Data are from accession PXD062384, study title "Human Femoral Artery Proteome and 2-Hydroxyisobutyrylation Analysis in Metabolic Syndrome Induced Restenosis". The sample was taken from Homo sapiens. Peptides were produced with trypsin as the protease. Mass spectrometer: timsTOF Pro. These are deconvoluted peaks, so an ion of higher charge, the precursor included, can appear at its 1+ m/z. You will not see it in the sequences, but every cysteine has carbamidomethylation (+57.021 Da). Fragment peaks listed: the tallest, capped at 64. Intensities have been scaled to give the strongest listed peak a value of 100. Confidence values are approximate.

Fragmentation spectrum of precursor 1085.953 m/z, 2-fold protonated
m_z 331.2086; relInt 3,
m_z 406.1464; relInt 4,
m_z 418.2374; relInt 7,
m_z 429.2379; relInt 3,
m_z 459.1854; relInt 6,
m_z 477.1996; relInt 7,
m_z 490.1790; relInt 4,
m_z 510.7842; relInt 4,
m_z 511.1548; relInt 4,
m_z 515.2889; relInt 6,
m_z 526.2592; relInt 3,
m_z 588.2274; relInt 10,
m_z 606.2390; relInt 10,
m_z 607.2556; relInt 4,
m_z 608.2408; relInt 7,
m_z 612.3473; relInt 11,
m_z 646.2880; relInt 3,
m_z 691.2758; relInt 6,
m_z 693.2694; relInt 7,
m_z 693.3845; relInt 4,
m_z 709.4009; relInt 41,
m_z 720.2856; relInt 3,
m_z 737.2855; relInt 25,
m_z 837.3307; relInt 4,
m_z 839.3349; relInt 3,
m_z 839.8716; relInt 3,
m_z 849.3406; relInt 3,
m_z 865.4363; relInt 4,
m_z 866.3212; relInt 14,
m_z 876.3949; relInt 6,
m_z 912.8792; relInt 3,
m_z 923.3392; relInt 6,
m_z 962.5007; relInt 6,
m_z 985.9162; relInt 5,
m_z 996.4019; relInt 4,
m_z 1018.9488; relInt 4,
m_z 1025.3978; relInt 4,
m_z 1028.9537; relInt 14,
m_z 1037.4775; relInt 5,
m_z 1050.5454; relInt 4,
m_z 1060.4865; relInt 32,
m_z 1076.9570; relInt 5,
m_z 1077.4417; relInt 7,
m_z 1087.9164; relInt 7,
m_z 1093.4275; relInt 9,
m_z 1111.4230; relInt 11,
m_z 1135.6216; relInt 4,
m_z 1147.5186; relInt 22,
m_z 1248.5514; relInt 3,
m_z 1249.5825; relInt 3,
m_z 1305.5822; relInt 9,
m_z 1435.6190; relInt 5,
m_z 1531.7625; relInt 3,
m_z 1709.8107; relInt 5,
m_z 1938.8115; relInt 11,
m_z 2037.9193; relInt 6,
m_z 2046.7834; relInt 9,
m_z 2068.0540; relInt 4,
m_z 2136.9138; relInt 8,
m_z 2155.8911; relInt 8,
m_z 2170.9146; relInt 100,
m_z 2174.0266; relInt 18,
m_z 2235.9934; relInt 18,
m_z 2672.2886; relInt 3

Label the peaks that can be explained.
331.2086 -> y3 +GVR, 418.2374 -> y4 +S, 515.2889 -> y5 +P, 612.3473 -> y6 +P, 709.4009 -> y7 +P, 876.3949 -> y8 +S(+79.97), 1060.4865 -> y10 +PS, 1147.5186 -> y11 +S, 1248.5514 -> y12 +T, 1305.5822 -> y13 +G, 985.9162 -> y18^2, 477.1996 -> b4, 606.2390 -> b5 +E, 737.2855 -> b6 +M, 866.3212 -> b7 +E, 923.3392 -> b8 +G, 1111.4230 -> b10 +TS, 865.4363 -> y9-H3PO4, 962.5007 -> y10-H3PO4, 839.3349 -> y16-NH3^2, 459.1854 -> b4-H2O, 588.2274 -> b5-H2O, 1093.4275 -> b10-H2O, 1076.9570 -> precursor-H2O^2, 1077.4417 -> precursor-NH3^2

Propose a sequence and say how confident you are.
#1 EAFEEMEGTSPSS(+79.97)PPPSGVR [secure]

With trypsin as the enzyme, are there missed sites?
No missed sites.

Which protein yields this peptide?
Tensin-1 (TNS1, Q9HBL0), residues 1076 to 1095.